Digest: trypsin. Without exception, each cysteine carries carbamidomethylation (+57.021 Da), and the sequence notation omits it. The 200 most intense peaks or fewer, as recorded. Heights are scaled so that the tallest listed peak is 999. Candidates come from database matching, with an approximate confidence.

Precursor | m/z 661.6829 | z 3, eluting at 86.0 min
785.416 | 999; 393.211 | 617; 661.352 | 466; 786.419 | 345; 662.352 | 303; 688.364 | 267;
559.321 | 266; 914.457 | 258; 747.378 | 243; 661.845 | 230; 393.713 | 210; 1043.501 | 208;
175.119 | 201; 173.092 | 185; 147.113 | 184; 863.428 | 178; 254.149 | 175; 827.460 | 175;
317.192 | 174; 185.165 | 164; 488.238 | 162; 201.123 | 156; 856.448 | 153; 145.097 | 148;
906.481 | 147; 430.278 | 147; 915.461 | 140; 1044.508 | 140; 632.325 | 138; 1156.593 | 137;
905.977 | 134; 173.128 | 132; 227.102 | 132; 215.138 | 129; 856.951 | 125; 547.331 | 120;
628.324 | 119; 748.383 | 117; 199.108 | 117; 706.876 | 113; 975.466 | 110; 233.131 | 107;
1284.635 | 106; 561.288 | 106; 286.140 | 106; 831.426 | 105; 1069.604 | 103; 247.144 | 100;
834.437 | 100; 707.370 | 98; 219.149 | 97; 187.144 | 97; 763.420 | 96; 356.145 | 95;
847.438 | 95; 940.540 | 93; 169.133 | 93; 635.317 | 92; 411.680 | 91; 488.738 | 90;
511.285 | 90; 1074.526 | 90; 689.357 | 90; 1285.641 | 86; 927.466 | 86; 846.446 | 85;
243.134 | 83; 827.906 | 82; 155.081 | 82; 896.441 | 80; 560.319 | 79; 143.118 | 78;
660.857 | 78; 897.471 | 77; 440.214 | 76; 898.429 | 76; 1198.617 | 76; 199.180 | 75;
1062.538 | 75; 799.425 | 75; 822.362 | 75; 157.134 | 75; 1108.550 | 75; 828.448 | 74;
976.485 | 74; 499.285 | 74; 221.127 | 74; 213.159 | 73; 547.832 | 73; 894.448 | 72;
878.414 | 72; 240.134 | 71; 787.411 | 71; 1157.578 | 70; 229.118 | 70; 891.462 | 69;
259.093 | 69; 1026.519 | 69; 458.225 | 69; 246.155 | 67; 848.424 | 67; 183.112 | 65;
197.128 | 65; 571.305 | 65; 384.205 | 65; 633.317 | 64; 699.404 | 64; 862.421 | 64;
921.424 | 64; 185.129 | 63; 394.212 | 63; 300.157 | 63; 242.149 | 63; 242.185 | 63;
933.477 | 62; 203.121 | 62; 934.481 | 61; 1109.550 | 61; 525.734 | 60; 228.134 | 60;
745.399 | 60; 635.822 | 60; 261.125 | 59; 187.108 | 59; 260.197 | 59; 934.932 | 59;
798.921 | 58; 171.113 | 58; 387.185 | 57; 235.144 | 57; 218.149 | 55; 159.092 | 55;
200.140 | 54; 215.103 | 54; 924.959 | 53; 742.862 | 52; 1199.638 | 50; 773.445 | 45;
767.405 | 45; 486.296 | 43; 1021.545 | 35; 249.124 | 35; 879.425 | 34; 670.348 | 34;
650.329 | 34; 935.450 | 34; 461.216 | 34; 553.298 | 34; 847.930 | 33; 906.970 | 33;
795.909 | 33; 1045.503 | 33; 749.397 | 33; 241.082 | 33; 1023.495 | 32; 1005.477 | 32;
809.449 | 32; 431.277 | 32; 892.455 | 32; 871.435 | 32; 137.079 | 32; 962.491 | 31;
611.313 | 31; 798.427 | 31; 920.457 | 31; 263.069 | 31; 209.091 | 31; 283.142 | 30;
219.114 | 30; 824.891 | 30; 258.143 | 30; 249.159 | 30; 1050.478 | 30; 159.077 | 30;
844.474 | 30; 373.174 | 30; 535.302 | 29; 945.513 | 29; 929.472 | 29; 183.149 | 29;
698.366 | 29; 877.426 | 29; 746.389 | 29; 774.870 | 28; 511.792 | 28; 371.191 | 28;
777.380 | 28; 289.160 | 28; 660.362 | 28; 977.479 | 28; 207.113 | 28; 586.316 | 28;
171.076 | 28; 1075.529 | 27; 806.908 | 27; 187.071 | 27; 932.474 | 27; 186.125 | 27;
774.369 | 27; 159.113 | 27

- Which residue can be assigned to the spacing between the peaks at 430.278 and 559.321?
  For a gap of 129.043, the match is glutamate (E), with residue mass 129.043.

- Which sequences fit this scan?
  * ATVDALKQLEEPEEIAAR (confidence 99%)

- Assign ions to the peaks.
  145.097 [a2], 155.081 [b2-H2O], 157.134 [internal AL-CO], 159.077 [internal DA-CO], 173.092 [b2], 173.128 [internal TV-CO], 175.119 [y1], 183.112 [internal TV-H2O], 185.129 [internal AL], 187.071 [internal DA], 187.108 [internal VD-CO], 199.108 [internal EP-CO], 201.123 [internal TV], 209.091 [internal EP-H2O], 215.103 [internal VD], 215.138 [internal LE-CO], 227.102 [internal EP], 241.082 [internal EE-H2O], 242.149 [internal QL], 242.185 [internal LK], 243.134 [internal LE], 246.155 [y2], 254.149 [b3-H2O], 259.093 [internal EE], 286.140 [internal VDA], 300.157 [internal DAL], 317.192 [y3], 356.145 [internal EEP], 371.191 [internal QLE], 384.205 [y7-H2O^2], 387.185 [b4], 393.211 [y7^2], 393.713 [y7^2 13C], 394.212 [y7^2 13C2], 430.278 [y4], 440.214 [b5-H2O], 458.225 [b5], 499.285 [internal KQLE], 535.302 [b10^2], 553.298 [b6-H2O], 559.321 [y5], 571.305 [b6], 670.348 [y6-H2O], 688.364 [y6], 698.366 [y12-NH3^2], 699.404 [b7], 706.876 [y12^2], 763.420 [y13^2], 767.405 [y7-H2O], 777.380 [b14^2], 785.416 [y7], 786.419 [y7 13C], 798.921 [y14^2], 799.425 [y14^2 13C], 809.449 [b8-H2O], 827.460 [b8], 847.438 [y15-H2O^2], 856.448 [y15^2], 856.951 [y15^2 13C], 896.441 [y8-H2O], 897.471 [y16-NH3^2], 905.977 [y16^2], 906.481 [y16^2 13C], 914.457 [y8], 915.461 [y8 13C], 940.540 [b9], 1043.501 [y9], 1044.508 [y9 13C], 1045.503 [y9 13C2], 1069.604 [b10], 1156.593 [y10], 1198.617 [b11], 1284.635 [y11], 1285.641 [y11 13C]

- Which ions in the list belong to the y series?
  y1, y2, y3, y4, y5, y6, y7, y8, y9, y10, y11, y12, y13, y14, y15 and y16.

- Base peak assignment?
  Peak m/z 785.416 -> y7: the last 7 residues (PEEIAAR), charge 1+.

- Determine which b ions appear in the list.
  b2, b4, b5, b6, b7, b8, b9, b10, b11 and b14.

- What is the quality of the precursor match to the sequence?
  theoretical_mz=661.6846; error=-2.6 ppm.